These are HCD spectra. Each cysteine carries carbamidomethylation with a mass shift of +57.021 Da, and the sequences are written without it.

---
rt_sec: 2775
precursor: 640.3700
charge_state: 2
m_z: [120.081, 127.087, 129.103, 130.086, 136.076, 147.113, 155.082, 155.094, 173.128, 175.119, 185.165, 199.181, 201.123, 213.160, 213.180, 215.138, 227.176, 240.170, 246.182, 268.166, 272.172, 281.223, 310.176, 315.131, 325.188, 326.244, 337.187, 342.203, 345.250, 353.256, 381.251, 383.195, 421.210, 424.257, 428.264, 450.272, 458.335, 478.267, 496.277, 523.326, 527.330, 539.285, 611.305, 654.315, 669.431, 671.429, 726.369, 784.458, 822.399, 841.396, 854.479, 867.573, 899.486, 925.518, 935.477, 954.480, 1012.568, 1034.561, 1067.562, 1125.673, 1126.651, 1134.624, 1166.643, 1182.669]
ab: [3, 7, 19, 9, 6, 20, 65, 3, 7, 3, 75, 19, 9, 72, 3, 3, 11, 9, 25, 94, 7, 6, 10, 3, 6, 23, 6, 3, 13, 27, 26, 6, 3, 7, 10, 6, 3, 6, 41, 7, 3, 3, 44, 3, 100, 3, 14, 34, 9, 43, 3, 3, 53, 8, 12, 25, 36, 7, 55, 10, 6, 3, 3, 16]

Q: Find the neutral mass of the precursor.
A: The m/z less the proton mass (1.00728), all multiplied by 2, is 1278.725 Da.

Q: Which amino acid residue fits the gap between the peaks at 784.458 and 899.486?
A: Taking the difference yields 115.028, in agreement with aspartate (D), residue mass 115.027.

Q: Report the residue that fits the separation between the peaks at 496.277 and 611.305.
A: Spacing 115.028 -> aspartate (D), residue mass 115.027.

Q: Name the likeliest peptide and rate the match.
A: PGLLDDPNLVVK (confidence 99%)

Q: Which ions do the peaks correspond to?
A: 127.087 (a2), 129.103 (y1-H2O), 130.086 (y1-NH3), 147.113 (y1), 155.082 (b2), 185.165 (internal LV-CO), 199.181 (internal LL-CO), 213.160 (internal LV), 227.176 (internal LL), 240.170 (a3), 246.182 (y2), 268.166 (b3), 325.188 (internal PNL), 342.203 (internal LLD), 345.250 (y3), 353.256 (a4), 381.251 (b4), 424.257 (internal PNLV), 458.335 (y4), 478.267 (b5-H2O), 496.277 (b5), 523.326 (internal PNLVV), 611.305 (b6), 669.431 (y6), 784.458 (y7), 822.399 (b8), 899.486 (y8), 935.477 (b9), 1012.568 (y9), 1034.561 (b10), 1182.669 (y11)

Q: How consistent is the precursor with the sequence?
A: Calculated m/z: 640.3665; error: +5.5 ppm.